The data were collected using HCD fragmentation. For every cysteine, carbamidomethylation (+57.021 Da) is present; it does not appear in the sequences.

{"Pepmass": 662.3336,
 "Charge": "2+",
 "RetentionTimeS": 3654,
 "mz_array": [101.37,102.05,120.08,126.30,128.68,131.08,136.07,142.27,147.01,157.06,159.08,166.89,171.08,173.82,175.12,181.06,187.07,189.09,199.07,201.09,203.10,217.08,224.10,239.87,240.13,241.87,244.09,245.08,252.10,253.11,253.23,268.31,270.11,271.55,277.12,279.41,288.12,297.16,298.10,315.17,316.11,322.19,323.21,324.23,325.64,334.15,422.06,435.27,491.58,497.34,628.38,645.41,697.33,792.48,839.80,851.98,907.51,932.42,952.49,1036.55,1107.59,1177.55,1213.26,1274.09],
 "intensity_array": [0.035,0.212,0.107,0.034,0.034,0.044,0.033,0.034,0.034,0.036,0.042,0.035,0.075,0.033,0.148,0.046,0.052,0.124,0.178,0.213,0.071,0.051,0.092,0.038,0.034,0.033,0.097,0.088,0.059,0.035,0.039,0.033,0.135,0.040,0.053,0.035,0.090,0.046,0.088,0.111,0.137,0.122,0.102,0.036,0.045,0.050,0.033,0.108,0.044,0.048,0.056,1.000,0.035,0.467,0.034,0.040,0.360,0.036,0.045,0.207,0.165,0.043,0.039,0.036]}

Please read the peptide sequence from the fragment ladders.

Since the precursor at m/z 662.3336 has charge 2+, its neutral mass is 1322.653 Da.

y series | from C-terminus | start H2O + H+ (19.018):
y1 175.12: +156.10 = R
y2 322.19: +147.07 = F
y3 435.27: +113.08 = L/I
y5 645.41: +210.14 = perhaps L/I + P (order unknown)
y6 792.48: +147.07 = F
y7 907.51: +115.03 = D
y8 1036.55: +129.04 = E
y9 1107.59: +71.04 = A
Beyond the last y ion, up to the whole peptide (MH+): 216.07 = perhaps D + T, or E + S (order unknown)

We read the b series from the N-terminus, starting from a proton (1.007):
b2 217.08: +216.07 = perhaps D + T, or E + S (order unknown)
b3 288.12: +71.04 = A

Reading, N- to C-terminus: <216.07>AEDF<210.14>LFR (unresolved stretches are given as masses). L = Leu or Ile.

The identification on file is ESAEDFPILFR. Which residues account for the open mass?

ES weighs 216.075, for the gap of 216.07.
PI weighs 210.137, for the gap of 210.14.
The whole peptide comes to 1322.651 Da, against 1322.653 measured.

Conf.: very high
Assignments:
102.05,a1
120.08,immonium F
131.08,internal SA-CO
159.08,internal SA
175.12,y1
189.09,a2
199.07,b2-H2O
201.09,internal AE
217.08,b2
245.08,internal ED
270.11,b3-H2O
288.12,b3
298.10,internal AED-H2O
316.11,internal AED
322.19,y2
323.21,y5^2+
324.23,internal PIL
435.27,y3
628.38,y5-NH3
645.41,y5
792.48,y6
907.51,y7
1036.55,y8
1107.59,y9